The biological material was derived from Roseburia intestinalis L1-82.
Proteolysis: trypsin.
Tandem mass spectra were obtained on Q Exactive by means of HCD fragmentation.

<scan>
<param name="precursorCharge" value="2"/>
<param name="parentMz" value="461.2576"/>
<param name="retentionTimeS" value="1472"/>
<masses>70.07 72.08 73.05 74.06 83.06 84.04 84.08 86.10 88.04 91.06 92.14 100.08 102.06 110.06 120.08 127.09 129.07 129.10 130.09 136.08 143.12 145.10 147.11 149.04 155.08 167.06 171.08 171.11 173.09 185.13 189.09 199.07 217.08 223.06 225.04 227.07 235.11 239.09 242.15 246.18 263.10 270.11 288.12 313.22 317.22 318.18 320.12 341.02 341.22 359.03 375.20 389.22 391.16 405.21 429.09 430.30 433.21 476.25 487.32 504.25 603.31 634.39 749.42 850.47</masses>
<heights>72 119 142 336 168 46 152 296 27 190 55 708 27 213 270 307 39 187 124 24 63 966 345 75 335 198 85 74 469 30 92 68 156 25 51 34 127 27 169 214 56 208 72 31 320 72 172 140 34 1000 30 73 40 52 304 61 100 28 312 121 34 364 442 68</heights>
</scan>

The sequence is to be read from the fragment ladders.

With a charge of 2+, the precursor at m/z 461.2576 amounts to 920.501 Da as a neutral molecule.

y ions read from the C-terminal end; the starting point is water plus a proton (19.018):
y1 147.11: +128.09 = K
y2 246.18: +99.07 = V
y3 317.22: +71.04 = A
y4 430.30: +113.08 = L/I
y5 487.32: +57.02 = G
y6 634.39: +147.07 = F
y7 749.42: +115.03 = D
y8 850.47: +101.05 = T
Subtracting the last y ion from MH+: 71.04 = A

b ladder, read from the N-terminal end, beginning with a proton (1.007):
b2 173.09: +172.08 = maybe A + T; order not shown
b3 288.12: +115.03 = D

Match = ATDFGIAVK, mass (calc.) = 920.497 Da. The steps do not tell L from I, so the letters chosen there are not shown by the ladders.

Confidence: firm
Labelled peaks: 147.11 y1, 246.18 y2, 317.22 y3, 430.30 y4, 487.32 y5, 634.39 y6, 749.42 y7, 850.47 y8, 173.09 b2, 288.12 b3, 129.10 y1-H2O, 130.09 y1-NH3, 155.08 b2-H2O, 270.11 b3-H2O, 145.10 a2, 143.12 internal GI-CO, 171.11 internal GI, 185.13 internal IA, 189.09 internal TD-CO, 199.07 internal TD-H2O, 217.08 internal TD, 235.11 internal DF-CO, 242.15 internal GIA, 263.10 internal DF, 318.18 internal FGI, 320.12 internal DFG, 341.22 internal GIAV, 389.22 internal FGIA, 433.21 internal DFGI, 72.08 Imm-V, 74.06 Imm-T, 84.08 Imm-K-NH3, 86.10 Imm-L/I, 88.04 Imm-D, 120.08 Imm-F